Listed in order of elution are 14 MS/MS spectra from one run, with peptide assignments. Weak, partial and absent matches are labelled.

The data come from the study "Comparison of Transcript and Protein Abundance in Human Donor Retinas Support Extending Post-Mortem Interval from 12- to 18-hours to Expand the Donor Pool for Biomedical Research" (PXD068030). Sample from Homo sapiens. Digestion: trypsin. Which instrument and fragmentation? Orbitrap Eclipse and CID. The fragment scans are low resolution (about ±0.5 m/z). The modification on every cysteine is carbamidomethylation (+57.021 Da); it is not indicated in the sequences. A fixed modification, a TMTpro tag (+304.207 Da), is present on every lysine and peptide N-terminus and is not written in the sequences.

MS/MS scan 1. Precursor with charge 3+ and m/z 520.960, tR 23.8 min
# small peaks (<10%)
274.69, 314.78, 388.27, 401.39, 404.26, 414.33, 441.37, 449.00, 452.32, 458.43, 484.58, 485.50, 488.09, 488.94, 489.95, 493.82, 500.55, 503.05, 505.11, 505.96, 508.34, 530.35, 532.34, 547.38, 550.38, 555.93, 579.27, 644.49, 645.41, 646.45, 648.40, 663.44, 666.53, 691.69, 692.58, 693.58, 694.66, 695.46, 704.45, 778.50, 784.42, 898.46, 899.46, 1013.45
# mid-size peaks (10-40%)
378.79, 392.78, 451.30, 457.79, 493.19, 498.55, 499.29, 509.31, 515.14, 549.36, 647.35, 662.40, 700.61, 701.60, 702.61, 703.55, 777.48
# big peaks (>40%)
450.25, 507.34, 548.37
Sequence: VQN(deam)HDNPK - 98%
Modified residues: deamidation on N3
Monoisotopic mass: 1559.8553 Da
Cleavages seen: 7 of 7
Neutral mass: 1559.858 Da
What each peak is: y(1) (451.30) | y(2) (548.37) | y(2)(2+) (274.69) | y(3) (662.40) | y(4) (777.48) | y(5)(2+) (457.79) | b(1) (404.26) | b(2) (532.34) | b(3) (647.35) | b(4) (784.42) | b(4)(2+) (392.78) | b(5) (899.46) | b(5)(2+) (450.25) | b(6) (1013.45) | b(6)(2+) (507.34) | b(7)(2+) (555.93) | y(2)-18 (530.35) | y(1) 13C (452.32) | y(2) 13C (549.36) | b(3) 13C (648.40) | y(3) 13C (663.44) | y(4) 13C (778.50)

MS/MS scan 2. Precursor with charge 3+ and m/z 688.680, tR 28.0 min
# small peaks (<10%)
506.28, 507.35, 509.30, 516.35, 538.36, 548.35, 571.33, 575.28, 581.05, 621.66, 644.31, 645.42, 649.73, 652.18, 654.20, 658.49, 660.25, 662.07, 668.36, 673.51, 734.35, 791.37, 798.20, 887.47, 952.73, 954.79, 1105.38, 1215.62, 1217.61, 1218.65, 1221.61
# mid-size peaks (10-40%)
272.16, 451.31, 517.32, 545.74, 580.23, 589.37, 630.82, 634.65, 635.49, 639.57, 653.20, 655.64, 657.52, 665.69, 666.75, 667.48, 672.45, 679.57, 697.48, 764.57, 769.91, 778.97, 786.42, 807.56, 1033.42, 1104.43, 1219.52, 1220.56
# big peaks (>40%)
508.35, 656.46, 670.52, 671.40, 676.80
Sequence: GSGGGGGGGGQGSTN(deam)YGK - 99%
Modified residues: deamidation on N15
Monoisotopic mass: 2063.0165 Da
Cleavages seen: 10 of 17
Neutral mass: 2063.018 Da
What each peak is: y(1) (451.31) | y(2) (508.35) | y(3) (671.40) | y(4) (786.42) | y(5) (887.47) | y(7)(2+) (516.35) | y(11)(2+) (665.69) | b(3) (506.28) | b(7) (734.35) | b(8) (791.37) | b(11) (1033.42) | b(11)(2+) (517.32) | b(12)(2+) (545.74) | b(13)(2+) (589.37) | b(15)(2+) (697.48) | b(16)(2+) (778.97) | b(17)(2+) (807.56) | b(14)-18(2+) (630.82) | b(16)-18(2+) (769.91) | b(13)-18(2+) or y(8)(2+) (580.23) | y(2) 13C (509.30) | y(3) 13C (672.45)

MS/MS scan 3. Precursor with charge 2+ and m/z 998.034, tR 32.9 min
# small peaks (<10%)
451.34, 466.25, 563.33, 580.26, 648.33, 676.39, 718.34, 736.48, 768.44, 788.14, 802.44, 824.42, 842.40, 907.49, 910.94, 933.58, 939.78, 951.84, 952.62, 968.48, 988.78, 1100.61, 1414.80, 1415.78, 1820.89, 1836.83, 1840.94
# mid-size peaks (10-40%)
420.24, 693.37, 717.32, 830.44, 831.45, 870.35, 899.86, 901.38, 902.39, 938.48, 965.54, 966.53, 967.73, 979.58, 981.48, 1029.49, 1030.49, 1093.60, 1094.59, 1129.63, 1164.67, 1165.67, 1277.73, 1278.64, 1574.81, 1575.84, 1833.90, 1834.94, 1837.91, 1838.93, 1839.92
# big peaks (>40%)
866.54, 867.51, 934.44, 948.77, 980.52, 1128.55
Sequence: DCHLAQVPSHTVVAR selected as M+1 - 99%
Modified residues: only the fixed ones
Monoisotopic mass: 1993.0488 Da
Cleavages seen: 8 of 14
Neutral mass: 1994.053 Da (M+1 peak)
What each peak is: y(8) (866.54) | y(9) (965.54) | y(10) (1093.60) | y(11) (1164.67) | y(12) (1277.73) | y(13) (1414.80) | y(14) (1574.81) | y(14)(2+) (788.14) | b(1) (420.24) | b(2) (580.26) | b(3) (717.32) | b(4) (830.44) | b(5) (901.38) | b(6) (1029.49) | b(7) (1128.55) | b(14)(2+) (910.94) | b(2)-17 (563.33) | a(4) (802.44) | a(7) (1100.61) | b(3) 13C (718.34) | b(4) 13C (831.45) | y(8) 13C (867.51) | b(5) 13C (902.39) | y(9) 13C (966.53) | b(6) 13C (1030.49) | y(10) 13C (1094.59) | b(7) 13C (1129.63) | y(11) 13C (1165.67) | y(12) 13C (1278.64)

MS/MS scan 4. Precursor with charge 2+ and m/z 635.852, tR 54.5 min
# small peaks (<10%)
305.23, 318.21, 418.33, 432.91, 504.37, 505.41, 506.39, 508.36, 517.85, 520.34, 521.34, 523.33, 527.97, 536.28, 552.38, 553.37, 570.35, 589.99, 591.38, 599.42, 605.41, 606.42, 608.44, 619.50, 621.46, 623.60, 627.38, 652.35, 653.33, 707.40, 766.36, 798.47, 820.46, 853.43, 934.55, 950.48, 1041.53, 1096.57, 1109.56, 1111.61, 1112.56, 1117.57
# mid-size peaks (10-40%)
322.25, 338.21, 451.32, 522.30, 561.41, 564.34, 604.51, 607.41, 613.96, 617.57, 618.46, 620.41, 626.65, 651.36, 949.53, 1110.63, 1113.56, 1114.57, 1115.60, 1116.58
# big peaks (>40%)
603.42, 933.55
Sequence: SLN(deam)SIEFR - 98%
Modified residues: deamidation on N3
Monoisotopic mass: 1269.6890 Da
Cleavages seen: 6 of 7
Neutral mass: 1269.689 Da
What each peak is: y(2) (322.25) | y(3) (451.32) | y(4) (564.34) | y(5) (651.36) | y(6) (766.36) | b(3) (620.41) | b(4) (707.40) | b(5) (820.46) | b(6) (949.53) | b(7) (1096.57) | y(2)-17 (305.23) | b(3)-17 (603.42) | b(3)-17 13C (604.51) | b(3) 13C (621.46) | y(5) 13C (652.35) | b(6) 13C (950.48)

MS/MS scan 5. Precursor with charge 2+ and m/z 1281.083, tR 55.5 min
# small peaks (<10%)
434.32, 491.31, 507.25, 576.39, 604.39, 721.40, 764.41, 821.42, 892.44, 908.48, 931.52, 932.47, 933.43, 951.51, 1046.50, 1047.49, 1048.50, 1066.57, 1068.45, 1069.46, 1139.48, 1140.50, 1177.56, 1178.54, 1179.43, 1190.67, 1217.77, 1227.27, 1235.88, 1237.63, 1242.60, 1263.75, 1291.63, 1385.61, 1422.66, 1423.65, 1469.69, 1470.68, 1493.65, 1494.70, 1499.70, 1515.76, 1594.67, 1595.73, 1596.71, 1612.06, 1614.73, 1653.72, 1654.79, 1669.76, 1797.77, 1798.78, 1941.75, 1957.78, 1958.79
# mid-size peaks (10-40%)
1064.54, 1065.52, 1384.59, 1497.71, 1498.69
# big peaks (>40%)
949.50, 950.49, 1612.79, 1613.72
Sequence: EGICGSCAMNIN(deam)GGNTLACTR - 99%
Modified residues: deamidation on N12
Monoisotopic mass: 2560.1463 Da
Cleavages seen: 15 of 20
Neutral mass: 2560.151 Da
What each peak is: y(4) (507.25) | y(6) (721.40) | y(8) (892.44) | y(9) (949.50) | y(10) (1064.54) | y(11) (1177.56) | y(12) (1291.63) | y(13) (1422.66) | y(14) (1493.65) | y(17) (1797.77) | y(18) (1957.78) | b(1) (434.32) | b(2) (491.31) | b(3) (604.39) | b(4) (764.41) | b(5) (821.42) | b(6) (908.48) | b(7) (1068.45) | b(8) (1139.48) | b(10) (1384.59) | b(11) (1497.71) | b(12) (1612.79) | b(13) (1669.76) | y(9)-18 (931.52) | y(9)-17 (932.47) | y(10)-18 (1046.50) | y(10)-17 (1047.49) | b(12)-18 (1594.67) | b(12)-17 (1595.73) | a(3) (576.39) | a(9) (1242.60) | y(9)-17 13C (933.43) | y(9) 13C (950.49) | y(10)-17 13C (1048.50) | y(10) 13C (1065.52) | b(7) 13C (1069.46) | b(8) 13C (1140.50) | y(11) 13C (1178.54) | b(10) 13C (1385.61) | y(13) 13C (1423.65) | y(14) 13C (1494.70) | b(11) 13C (1498.69) | b(12)-17 13C (1596.71) | b(12) 13C (1613.72) | y(17) 13C (1798.78) | y(18) 13C (1958.79)

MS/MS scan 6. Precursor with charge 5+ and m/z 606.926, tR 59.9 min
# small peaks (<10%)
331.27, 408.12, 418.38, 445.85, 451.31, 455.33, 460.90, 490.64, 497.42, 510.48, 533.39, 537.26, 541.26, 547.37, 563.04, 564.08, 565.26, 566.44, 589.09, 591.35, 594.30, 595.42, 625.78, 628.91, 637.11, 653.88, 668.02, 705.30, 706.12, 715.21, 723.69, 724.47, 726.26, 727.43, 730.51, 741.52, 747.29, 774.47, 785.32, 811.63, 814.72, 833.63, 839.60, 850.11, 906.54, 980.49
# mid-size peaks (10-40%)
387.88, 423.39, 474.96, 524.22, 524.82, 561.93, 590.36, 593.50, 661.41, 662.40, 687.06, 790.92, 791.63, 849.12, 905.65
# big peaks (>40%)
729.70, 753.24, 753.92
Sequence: DLGALAQVHAEN(deam)GDIVEEEQKR - 95%
Modified residues: deamidation on N12
Monoisotopic mass: 3029.5915 Da
Cleavages seen: 10 of 21
Neutral mass: 3029.594 Da
What each peak is: y(6)(2+) (561.93) | y(15)(3+) (687.06) | y(16)(3+) (729.70) | y(17)(3+) (753.24) | y(18)(3+) (790.92) | b(2) (533.39) | b(3) (590.36) | b(4) (661.41) | b(5) (774.47) | b(5)(2+) (387.88) | b(6)(2+) (423.39) | b(13)(2+) (791.63) | b(14)(2+) (849.12) | b(15)(2+) (905.65) | y(10)(2+) or b(12)-18(2+) (753.92) | b(3) 13C (591.35) | b(4) 13C (662.40)

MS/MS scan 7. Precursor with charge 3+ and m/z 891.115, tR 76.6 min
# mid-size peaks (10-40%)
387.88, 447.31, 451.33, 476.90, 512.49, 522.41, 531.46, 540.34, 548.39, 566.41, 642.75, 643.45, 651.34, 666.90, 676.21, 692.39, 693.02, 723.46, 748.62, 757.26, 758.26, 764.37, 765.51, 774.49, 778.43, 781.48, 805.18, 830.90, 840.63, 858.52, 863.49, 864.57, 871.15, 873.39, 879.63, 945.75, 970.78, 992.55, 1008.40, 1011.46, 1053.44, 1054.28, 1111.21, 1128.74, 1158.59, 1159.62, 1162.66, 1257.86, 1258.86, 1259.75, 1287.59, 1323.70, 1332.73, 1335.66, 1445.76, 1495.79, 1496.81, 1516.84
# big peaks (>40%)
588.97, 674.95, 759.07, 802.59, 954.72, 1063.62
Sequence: RTPDGTEN(deam)GDFLALDLGGTNFR - 40%; another sequence or form - 60%
Neutral mass: 2670.323 Da
What each peak is: y(6) (651.34) | y(7) (764.37) | y(8) (879.63) | y(9) (992.55) | y(10) (1063.62) | y(12) (1323.70) | b(4) (774.49) | b(4)(2+) (387.88) | b(7)(2+) (531.46) | b(10)(2+) (674.95) | b(12)(2+) (805.18) | b(13)(2+) (840.63) | b(15)(2+) (954.72) | b(16)(2+) (1011.46) | y(11)(2+) or b(8)(2+) (588.97) | y(14)(2+) or b(11)(2+) (748.62) | b(8)-18 or y(11)-18 (1158.59) | y(14) or b(11) (1495.79) | y(7) 13C (765.51)

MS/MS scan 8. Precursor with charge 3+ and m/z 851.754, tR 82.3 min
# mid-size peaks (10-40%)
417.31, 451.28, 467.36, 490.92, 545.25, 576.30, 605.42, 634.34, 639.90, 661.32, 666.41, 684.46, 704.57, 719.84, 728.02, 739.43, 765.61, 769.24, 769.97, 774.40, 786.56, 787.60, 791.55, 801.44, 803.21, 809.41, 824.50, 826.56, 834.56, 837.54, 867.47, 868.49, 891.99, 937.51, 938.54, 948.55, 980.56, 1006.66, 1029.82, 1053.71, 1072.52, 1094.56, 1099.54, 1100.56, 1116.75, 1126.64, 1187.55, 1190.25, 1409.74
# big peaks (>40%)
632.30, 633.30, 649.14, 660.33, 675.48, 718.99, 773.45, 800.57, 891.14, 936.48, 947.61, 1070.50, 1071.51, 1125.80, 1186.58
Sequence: AAEYQLNDSASYYLN(deam)QLER - 95%
Modified residues: deamidation on N15
Monoisotopic mass: 2552.2356 Da
Cleavages seen: 15 of 18
Neutral mass: 2552.240 Da
What each peak is: y(3) (417.31) | y(4) (545.25) | y(5) (660.33) | y(6) (773.45) | y(7) (936.48) | y(8) (1099.54) | y(9) (1186.58) | b(3) (576.30) | b(4) (739.43) | b(5) (867.47) | b(6) (980.56) | b(7) (1094.56) | b(9)(2+) (649.14) | b(10)(2+) (684.46) | b(11)(2+) (728.02) | b(12)(2+) (809.41) | b(13)(2+) (891.14) | b(14)(2+) (947.61) | b(17)(2+) (1125.80) | b(18)(2+) (1190.25) | b(9)-18(2+) (639.90) | b(10)-18(2+) (675.48) | b(11)-18(2+) (718.99) | b(12)-18(2+) (800.57) | b(17)-18(2+) (1116.75) | y(5) 13C (661.32) | y(6) 13C (774.40) | b(5) 13C (868.49) | y(7) 13C (937.51) | y(8) 13C (1100.56) | y(9) 13C (1187.55)

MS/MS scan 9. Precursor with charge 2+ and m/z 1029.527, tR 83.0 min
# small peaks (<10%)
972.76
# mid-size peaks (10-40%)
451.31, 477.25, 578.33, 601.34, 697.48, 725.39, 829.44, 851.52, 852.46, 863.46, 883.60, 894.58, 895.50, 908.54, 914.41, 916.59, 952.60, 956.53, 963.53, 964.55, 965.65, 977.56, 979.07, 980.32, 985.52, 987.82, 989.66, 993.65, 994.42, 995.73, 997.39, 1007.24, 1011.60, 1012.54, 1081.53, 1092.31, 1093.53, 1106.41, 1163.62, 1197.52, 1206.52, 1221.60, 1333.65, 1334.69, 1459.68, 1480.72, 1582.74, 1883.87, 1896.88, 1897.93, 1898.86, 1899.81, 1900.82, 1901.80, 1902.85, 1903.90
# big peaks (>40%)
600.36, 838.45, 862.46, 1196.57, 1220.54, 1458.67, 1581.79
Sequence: GDTFLGGEDFDQALLR - 99%
Modified residues: only the fixed ones
Monoisotopic mass: 2057.0390 Da
Cleavages seen: 10 of 15
Neutral mass: 2057.039 Da
What each peak is: y(5) (600.36) | y(7) (862.46) | y(8) (977.56) | y(9) (1106.41) | y(10) (1163.62) | y(11) (1220.54) | y(12) (1333.65) | y(13) (1480.72) | y(14) (1581.79) | b(2) (477.25) | b(3) (578.33) | b(4) (725.39) | b(5) (838.45) | b(6) (895.50) | b(7) (952.60) | b(8) (1081.53) | b(9) (1196.57) | b(11) (1458.67) | b(15) (1883.87) | y(6)-18 or a(4) (697.48) | y(5) 13C (601.34) | y(7) 13C (863.46) | b(9) 13C (1197.52) | y(11) 13C (1221.60) | y(12) 13C (1334.69) | b(11) 13C (1459.68) | y(14) 13C (1582.74)

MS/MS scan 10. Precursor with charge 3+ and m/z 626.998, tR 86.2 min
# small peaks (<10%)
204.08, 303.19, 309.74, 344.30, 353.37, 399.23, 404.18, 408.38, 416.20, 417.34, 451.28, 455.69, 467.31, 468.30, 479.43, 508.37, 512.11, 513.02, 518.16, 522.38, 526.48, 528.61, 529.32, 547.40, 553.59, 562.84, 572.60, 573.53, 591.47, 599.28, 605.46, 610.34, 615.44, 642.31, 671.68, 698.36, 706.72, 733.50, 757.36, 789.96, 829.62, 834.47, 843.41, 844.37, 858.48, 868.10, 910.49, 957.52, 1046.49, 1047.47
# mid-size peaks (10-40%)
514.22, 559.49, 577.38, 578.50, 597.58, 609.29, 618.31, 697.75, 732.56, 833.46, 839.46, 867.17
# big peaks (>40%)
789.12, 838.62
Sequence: ELASQPDVDGFLVGGA - 90%
Modified residues: only the fixed ones
Monoisotopic mass: 1877.9695 Da
Cleavages seen: 8 of 15
Neutral mass: 1877.972 Da
What each peak is: y(3) (204.08) | y(4) (303.19) | y(5) (416.20) | y(11) (1046.49) | b(2) (547.40) | b(3) (618.31) | b(5) (833.46) | b(5)(2+) (417.34) | b(8)(2+) (572.60) | b(11)(2+) (732.56) | b(12)(2+) (789.12) | b(13)(2+) (838.62) | b(14)(2+) (867.17) | y(5)-17 (399.23) | b(2)-18 (529.32) | y(11) 13C (1047.47)

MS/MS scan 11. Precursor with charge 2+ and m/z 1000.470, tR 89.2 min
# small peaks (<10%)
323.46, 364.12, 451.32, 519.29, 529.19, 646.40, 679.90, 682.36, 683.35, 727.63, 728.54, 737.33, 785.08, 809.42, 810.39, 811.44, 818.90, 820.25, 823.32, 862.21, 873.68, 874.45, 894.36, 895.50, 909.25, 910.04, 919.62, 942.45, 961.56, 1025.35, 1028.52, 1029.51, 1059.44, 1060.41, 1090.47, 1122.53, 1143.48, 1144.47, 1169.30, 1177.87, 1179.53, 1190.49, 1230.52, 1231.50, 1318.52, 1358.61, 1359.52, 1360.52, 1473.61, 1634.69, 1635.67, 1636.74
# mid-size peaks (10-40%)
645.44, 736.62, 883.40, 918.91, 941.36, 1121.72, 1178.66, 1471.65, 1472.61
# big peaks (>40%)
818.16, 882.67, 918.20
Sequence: DVYQMSDSQLYEAF - 90%
Modified residues: only the fixed ones
Monoisotopic mass: 1998.9205 Da
Cleavages seen: 10 of 13
Neutral mass: 1998.925 Da
What each peak is: y(4) (529.19) | y(9) (1059.44) | y(10) (1190.49) | y(11) (1318.52) | b(2) (519.29) | b(3) (682.36) | b(4) (810.39) | b(5) (941.36) | b(6) (1028.52) | b(7) (1143.48) | b(8) (1230.52) | b(9) (1358.61) | b(10) (1471.65) | b(11) (1634.69) | b(3) 13C (683.35) | b(4) 13C (811.44) | b(5) 13C (942.45) | y(9) 13C (1060.41) | b(7) 13C (1144.47) | b(8) 13C (1231.50) | b(9) 13C (1359.52)

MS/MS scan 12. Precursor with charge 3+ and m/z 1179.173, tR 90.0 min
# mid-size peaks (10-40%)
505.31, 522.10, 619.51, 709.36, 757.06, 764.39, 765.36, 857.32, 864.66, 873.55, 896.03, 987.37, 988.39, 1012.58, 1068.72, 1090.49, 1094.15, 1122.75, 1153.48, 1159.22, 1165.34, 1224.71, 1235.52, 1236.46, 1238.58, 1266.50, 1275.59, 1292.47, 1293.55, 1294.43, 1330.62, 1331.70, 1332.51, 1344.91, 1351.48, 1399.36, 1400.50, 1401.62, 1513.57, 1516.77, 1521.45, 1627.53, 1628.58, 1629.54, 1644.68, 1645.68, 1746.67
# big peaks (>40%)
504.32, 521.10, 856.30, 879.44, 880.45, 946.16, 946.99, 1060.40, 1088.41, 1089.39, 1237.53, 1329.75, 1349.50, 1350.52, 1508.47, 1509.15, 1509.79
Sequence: AQPYDPNFYDETYDYGGFTMM(ox)FDDR(cit)R - 75%; AQPYDPNFYDETYDYGGFTMM(ox)FDDRR(cit) - 5%; AQPYDPNFYDETYDYGGFTM(ox)MFDDR(cit)R - 5%
Neutral mass: 3534.497 Da
What each peak is for the first candidate: y(5) (709.36) | y(6) (856.30) | y(7) (987.37) | y(8) (1088.41) | y(9) (1235.52) | y(10) (1292.47) | y(11) (1349.50) | y(12)(2+) (757.06) | y(13) (1627.53) | y(14)(2+) (896.03) | y(17)(2+) (1068.72) | y(24)(2+) (1516.77) | b(2) (504.32) | b(4) (764.39) | b(5) (879.44) | b(8) (1237.53) | b(8)(2+) (619.51) | b(9) (1400.50) | b(11) (1644.68) | b(12)(2+) (873.55) | b(14)(2+) (1012.58) | b(15)(2+) (1094.15) | b(16)(2+) (1122.75) | b(18)(2+) (1224.71) | y(11)-17 (1332.51) | b(20)-18(2+) (1331.70) | y(15)(2+) or b(13)-18(2+) (946.16) | b(2) 13C (505.31) | b(4) 13C (765.36) | y(6) 13C (857.32) | b(5) 13C (880.45) | y(7) 13C (988.39) | y(9) 13C (1236.46) | b(8) 13C (1238.58) | y(10) 13C (1293.55) | y(11) 13C (1350.52) | b(9) 13C (1401.62) | y(13) 13C (1628.58) | b(11) 13C (1645.68)

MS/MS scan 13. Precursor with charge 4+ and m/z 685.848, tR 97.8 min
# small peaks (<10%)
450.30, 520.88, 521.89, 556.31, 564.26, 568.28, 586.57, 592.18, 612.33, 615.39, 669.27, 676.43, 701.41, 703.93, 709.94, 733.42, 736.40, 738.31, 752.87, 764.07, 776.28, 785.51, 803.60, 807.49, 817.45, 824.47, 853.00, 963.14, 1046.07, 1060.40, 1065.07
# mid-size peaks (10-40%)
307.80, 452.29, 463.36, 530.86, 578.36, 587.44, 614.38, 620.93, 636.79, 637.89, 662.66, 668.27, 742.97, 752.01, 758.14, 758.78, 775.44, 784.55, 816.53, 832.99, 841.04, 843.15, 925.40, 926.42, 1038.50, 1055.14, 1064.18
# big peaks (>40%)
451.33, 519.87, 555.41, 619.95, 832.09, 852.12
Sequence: TAFDDAIAELDTLN(deam)EDSYK - 95%
Modified residues: deamidation on N14
Monoisotopic mass: 2739.3624 Da
Cleavages seen: 11 of 18
Neutral mass: 2739.363 Da
What each peak is: y(1) (451.33) | y(2) (614.38) | y(2)(2+) (307.80) | y(3) (701.41) | y(6) (1060.40) | y(6)(2+) (530.86) | y(7)(2+) (587.44) | y(10)(2+) (752.01) | y(12)(2+) (852.12) | b(6) (925.40) | b(7) (1038.50) | b(8)(2+) (555.41) | b(9)(2+) (619.95) | b(10)(2+) (676.43) | b(12)(2+) (784.55) | b(13)(2+) (841.04) | b(15)(2+) (963.14) | b(17)(2+) (1064.18) | y(12)-18(2+) (843.15) | b(12)-18(2+) (775.44) | b(13)-18(2+) (832.09) | b(17)-18(2+) (1055.14) | y(4) or y(11)(2+) (816.53) | y(1) 13C (452.29) | y(2) 13C (615.39) | b(6) 13C (926.42)

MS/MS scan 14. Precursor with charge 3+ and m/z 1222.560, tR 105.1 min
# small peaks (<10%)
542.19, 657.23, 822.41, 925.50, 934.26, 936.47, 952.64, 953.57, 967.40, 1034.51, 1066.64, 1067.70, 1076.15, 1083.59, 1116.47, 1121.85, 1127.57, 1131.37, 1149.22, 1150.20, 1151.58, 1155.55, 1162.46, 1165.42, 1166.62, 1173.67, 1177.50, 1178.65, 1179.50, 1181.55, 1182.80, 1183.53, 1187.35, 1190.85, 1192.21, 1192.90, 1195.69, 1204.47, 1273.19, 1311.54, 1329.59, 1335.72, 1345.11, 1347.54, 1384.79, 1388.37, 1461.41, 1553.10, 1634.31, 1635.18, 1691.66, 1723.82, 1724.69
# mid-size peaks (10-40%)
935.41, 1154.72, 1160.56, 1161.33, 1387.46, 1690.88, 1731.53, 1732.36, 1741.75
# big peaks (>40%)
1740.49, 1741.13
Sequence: CVEELPEWNFDGSSTLQSEGSNSDMYLVPA - 60%; another sequence or form - 40%
Neutral mass: 3664.658 Da
What each peak is: b(4) (822.41) | b(5) (935.41) | b(8) (1347.54) | b(11) (1723.82) | b(17)(2+) (1149.22) | b(26)(2+) (1634.31) | b(27)(2+) (1690.88) | b(28)(2+) (1740.49) | b(28)-18(2+) (1731.53) | b(5) 13C (936.47) | b(11) 13C (1724.69)